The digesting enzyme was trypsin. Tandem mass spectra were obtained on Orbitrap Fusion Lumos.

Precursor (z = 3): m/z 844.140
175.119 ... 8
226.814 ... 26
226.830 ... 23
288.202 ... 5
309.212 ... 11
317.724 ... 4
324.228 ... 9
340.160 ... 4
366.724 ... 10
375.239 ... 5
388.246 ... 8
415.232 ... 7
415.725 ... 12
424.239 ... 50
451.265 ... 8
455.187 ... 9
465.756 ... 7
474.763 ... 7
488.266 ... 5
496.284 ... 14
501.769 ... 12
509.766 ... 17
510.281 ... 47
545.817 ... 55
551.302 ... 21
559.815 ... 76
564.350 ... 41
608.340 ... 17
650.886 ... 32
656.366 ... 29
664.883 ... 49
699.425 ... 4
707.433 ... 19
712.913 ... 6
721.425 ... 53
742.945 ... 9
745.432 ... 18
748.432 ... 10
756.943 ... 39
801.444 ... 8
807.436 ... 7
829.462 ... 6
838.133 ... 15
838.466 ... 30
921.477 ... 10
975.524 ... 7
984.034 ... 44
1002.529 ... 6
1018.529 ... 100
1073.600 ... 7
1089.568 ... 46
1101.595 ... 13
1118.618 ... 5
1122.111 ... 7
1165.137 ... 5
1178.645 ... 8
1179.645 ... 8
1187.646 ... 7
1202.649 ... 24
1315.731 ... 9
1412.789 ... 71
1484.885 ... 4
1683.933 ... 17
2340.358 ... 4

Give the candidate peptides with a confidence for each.
  [+304.2071]-RRDDTAVPLLAPNQDIYLR (99%)

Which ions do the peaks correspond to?
| m/z | ion |
|---|---|
| 1018.53 | y8 |
| 559.82 | b7^2 |
| 1412.79 | y12 |
| 721.43 | b10^2 |
| 424.24 | b4^2 |
| 664.88 | b9^2 |
| 510.28 | b6^2 |
| 1089.57 | y9 |
| 984.03 | b15^2 |
| 564.35 | y4 |
| 756.94 | b11^2 |
| 838.47 | precursor-NH3^3 |
| 656.37 | b9-NH3^2 |
| 1202.65 | y10 |
| 551.30 | b7-NH3^2 |
| 608.34 | b8^2 |
| 509.77 | y8^2 |
| 1683.93 | y15 |
| 838.13 | precursor-H2O^3 |
| 1101.60 | b7-NH3 |
| 415.73 | b4-NH3^2 |
| 501.77 | b6-NH3^2 |
| 309.21 | b2^2 |
| 921.48 | y7 |
| 748.43 | b11-NH3^2 |
| 366.72 | b3^2 |
| 324.23 | int PLL |
| 1315.73 | y11 |
| 455.19 | int PNQD |
| 1178.65 | b18^2 |
| 175.12 | y1 |
| 451.27 | y3 |
| 1122.11 | b17^2 |
| 975.52 | b15-NH3^2 |
| 415.23 | b4-H2O^2 |
| 474.76 | b5^2 |
| 807.44 | y6 |
| 465.76 | b5-H2O^2 |
| 712.91 | b10-NH3^2 |
| 829.46 | b4-H2O |
| 1002.53 | b6-NH3 |
| 1118.62 | b7 |
| 288.20 | y2 |
| 340.16 | int PNQ |

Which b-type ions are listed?
b2, b3, b4, b5, b6, b7, b8, b9, b10, b11, b15, b17 and b18.

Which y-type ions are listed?
y1, y2, y3, y4, y6, y7, y8, y9, y10, y11, y12 and y15.

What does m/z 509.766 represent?
m/z 509.766 is identified as y8^2, representing the last 8 residues (PNQDIYLR), charge 2+.

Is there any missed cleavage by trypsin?
2 (after R1 and R2).